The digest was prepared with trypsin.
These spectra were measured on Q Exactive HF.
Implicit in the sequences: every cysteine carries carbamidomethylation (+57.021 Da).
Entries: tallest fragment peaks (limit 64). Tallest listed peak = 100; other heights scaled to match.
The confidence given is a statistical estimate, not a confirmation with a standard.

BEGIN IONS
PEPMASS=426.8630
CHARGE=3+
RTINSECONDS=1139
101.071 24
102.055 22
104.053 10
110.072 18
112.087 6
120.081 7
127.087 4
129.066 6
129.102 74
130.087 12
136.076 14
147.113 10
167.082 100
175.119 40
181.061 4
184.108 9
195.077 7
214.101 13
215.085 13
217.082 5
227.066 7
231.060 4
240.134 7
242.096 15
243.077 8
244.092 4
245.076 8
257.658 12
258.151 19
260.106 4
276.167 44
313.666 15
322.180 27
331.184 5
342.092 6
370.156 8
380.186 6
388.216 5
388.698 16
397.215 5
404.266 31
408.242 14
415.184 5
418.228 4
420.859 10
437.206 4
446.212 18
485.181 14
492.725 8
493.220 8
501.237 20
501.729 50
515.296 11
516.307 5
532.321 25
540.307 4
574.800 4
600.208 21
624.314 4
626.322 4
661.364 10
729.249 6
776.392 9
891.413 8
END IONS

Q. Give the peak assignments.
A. 175.119 (y1 +R) | 276.167 (y2 +T) | 404.266 (y3 +K) | 532.321 (y4 +Q) | 661.364 (y5 +E) | 331.184 (y5++) | 776.392 (y6 +D) | 388.698 (y6++) | 891.413 (y7 +D) | 446.212 (y7++) | 260.106 (b2 +QM) | 515.296 (y4-NH3) | 257.658 (y4-H2O++) | 322.180 (y5-H2O++) | 380.186 (y6-NH3++) | 437.206 (y7-H2O++) | 501.237 (y8-H2O++) | 501.729 (y8-NH3++) | 242.096 (b2-H2O) | 243.077 (b2-NH3) | 370.156 (b3-H2O) | 485.181 (b4-H2O) | 600.208 (b5-H2O) | 729.249 (b6-H2O) | 101.071 (a1) | 420.859 (precursor-H2O+++) | 217.082 (int DE-CO) | 227.066 (int DE-H2O) | 231.060 (int DD) | 244.092 (int QD) | 245.076 (int DE) | 102.055 (imm E) | 104.053 (imm M) | 112.087 (imm R-NH3)

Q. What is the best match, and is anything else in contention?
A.
1. QMQDDEQKTR	confident, 99%